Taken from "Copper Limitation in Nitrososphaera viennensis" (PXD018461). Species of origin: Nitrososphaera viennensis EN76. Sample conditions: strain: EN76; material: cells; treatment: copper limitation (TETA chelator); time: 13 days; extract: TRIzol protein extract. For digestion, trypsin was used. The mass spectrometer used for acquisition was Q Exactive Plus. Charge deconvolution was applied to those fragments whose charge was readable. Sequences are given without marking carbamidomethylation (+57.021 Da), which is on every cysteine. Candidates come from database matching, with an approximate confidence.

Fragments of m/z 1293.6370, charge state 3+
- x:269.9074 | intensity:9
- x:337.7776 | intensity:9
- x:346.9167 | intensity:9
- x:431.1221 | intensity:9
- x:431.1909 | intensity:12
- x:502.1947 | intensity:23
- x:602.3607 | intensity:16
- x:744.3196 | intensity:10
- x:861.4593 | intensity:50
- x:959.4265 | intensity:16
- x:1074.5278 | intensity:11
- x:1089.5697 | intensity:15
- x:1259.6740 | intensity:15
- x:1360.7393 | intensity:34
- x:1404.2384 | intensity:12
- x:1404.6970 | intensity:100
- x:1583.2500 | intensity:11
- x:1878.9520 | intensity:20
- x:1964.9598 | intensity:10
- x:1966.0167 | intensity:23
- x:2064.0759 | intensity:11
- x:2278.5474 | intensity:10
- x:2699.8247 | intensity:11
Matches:
1. AVMEGQSQQLPSMADLEVSGPSYLTGLLDCVGEIKR (toss-up, 60%)
Assigned peaks: 431.1909 [b4]; 502.1947 [internal PSMAD]; 602.3607 [y5]; 861.4593 [y7]; 959.4265 [b9]; 1089.5697 [y9]; 1259.6740 [y11]; 2064.0759 [y19]